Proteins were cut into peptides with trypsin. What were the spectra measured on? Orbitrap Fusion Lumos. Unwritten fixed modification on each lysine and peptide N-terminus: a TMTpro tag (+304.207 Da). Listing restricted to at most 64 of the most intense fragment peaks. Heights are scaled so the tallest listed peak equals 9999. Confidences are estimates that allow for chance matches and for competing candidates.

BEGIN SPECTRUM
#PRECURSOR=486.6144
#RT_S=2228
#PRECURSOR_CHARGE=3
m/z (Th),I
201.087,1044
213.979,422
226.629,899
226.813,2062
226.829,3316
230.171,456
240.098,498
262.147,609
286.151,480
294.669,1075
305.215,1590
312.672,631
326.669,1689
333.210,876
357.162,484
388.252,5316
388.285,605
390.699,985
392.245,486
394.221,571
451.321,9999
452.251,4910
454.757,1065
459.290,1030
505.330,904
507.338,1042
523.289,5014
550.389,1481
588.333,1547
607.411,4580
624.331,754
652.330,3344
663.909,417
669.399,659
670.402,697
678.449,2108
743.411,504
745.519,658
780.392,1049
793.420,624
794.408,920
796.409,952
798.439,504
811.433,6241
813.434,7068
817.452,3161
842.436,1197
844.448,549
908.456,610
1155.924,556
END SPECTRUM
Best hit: M(+15.99)AEQAGVK, very high, 99%
Precursor mass error: +0.6 ppm | Intensity explained: 44% | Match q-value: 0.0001 | Measured neutral mass: 1456.821 Da | Residues the ladder does not order: none
Peak identities:
305.215	whole tag
451.321	y1
452.251	b1
459.290	b2-CH4SO
523.289	b2
550.389	y2
588.333	b3-CH4SO
607.411	y3
624.331	a3
652.330	b3
678.449	y4
780.392	b4
844.448	b6-CH4SO
908.456	b6